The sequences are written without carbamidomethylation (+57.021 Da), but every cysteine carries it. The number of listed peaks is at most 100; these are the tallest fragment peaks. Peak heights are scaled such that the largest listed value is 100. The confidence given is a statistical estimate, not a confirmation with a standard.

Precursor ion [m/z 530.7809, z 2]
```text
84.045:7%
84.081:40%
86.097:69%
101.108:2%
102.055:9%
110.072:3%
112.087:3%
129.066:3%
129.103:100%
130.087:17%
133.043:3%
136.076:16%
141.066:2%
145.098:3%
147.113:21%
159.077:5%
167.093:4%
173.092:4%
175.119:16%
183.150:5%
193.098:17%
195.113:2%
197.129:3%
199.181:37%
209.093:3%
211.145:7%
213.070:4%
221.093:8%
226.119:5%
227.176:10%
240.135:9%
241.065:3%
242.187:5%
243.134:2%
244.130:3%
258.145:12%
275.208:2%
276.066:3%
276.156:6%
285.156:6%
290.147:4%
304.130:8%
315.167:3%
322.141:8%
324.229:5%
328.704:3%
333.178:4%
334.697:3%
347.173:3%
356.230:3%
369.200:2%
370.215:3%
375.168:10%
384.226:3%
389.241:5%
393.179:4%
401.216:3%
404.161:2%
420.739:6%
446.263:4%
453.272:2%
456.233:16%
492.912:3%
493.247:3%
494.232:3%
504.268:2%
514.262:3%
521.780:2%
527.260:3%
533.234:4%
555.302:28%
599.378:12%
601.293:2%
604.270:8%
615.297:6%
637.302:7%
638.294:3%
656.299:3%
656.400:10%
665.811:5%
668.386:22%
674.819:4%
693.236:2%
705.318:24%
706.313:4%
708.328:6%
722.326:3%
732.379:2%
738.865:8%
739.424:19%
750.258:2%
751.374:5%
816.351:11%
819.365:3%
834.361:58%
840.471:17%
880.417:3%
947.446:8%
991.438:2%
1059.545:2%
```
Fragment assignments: 147.113 = y1, 333.178 = y3, 446.263 = y4, 819.365 = y7, 242.187 = b2, 615.297 = b5, 129.103 = y1-H2O, 130.087 = y1-NH3, 244.130 = y2-H2O, 315.167 = y3-H2O, 101.108 = a1, 521.780 = p-H2O^2+, 84.045 = imm. E-H2O, 84.081 = imm. K-NH3, 86.097 = imm. L/I, 102.055 = imm. E
Potential peptides: {"KLEEN[Deamidated]LADK": 0.99}
Elemental formula: C45H77N11O18
Calculated mass: 1059.5448 Da
Precursor error: +2.3 ppm
Matched intensity: 33%
Precursor neutral mass: 1059.547 Da

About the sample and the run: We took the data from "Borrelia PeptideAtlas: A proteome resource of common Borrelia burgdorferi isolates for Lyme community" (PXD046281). The sample was obtained from Borreliella burgdorferi. The sample: run type: fraction series; strain: B31-5A4; extract: total proteome, high pH reversed-phase fractionation; fraction: fraction 5.